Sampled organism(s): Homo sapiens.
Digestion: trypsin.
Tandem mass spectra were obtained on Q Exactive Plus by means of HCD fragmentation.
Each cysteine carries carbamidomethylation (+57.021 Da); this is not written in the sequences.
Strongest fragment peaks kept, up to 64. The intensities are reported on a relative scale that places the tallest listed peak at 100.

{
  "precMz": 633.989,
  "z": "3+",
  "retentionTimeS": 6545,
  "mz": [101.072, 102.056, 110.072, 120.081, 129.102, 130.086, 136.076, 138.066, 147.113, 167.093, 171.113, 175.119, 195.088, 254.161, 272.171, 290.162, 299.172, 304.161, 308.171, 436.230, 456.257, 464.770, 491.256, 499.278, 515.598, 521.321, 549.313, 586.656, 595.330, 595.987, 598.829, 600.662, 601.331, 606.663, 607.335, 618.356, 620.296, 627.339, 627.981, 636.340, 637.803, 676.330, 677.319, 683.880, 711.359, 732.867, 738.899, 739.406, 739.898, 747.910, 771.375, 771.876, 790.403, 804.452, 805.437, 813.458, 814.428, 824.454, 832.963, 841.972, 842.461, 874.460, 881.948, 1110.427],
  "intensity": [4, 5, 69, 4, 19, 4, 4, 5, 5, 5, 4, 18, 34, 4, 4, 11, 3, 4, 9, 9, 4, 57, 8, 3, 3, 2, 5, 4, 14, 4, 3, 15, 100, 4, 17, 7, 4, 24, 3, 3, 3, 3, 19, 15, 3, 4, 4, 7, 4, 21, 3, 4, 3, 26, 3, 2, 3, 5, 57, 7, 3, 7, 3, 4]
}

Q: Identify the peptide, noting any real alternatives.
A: HGLQLGAQS[+79.9663]PGRGTTLAR - confident

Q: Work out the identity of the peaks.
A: {"175.119": "y1", "618.356": "y6", "464.770": "y9²⁺", "676.330": "y13²⁺", "732.867": "y14²⁺", "881.948": "y17²⁺", "195.088": "b2", "308.171": "b3", "436.230": "b4", "549.313": "b5", "805.437": "b8", "771.375": "b15²⁺", "813.458": "y8-H2O", "456.257": "y9-NH3²⁺", "499.278": "y10-H3PO4²⁺", "598.829": "y12-H3PO4²⁺", "627.339": "y13-H3PO4²⁺", "683.880": "y14-H3PO4²⁺", "747.910": "y15-H3PO4²⁺", "804.452": "y16-H3PO4²⁺", "832.963": "y17-H3PO4²⁺", "290.162": "b3-H2O", "874.460": "b9-H3PO4", "814.428": "b17-H3PO4²⁺", "167.093": "a2", "521.321": "a5", "601.331": "parent-H3PO4³⁺", "627.981": "parent-H2O³⁺", "171.113": "internal GL", "299.172": "internal GLQ", "101.072": "immonium Q", "110.072": "immonium H", "771.876": "b15²⁺ 13C"}

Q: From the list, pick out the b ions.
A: b2, b3, b4, b5, b8 and b15.

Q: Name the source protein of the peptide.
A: Zinc finger protein 687 (ZNF687, Q8N1G0), residues 1049 to 1066.

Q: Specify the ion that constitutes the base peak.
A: m/z: 601.331 | Ion: parent-H3PO4³⁺ | Description: the whole peptide after loss of phosphoric acid

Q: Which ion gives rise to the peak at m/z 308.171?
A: That's b3 at m/z 308.171, in other words the first 3 residues (HGL), charge 1+.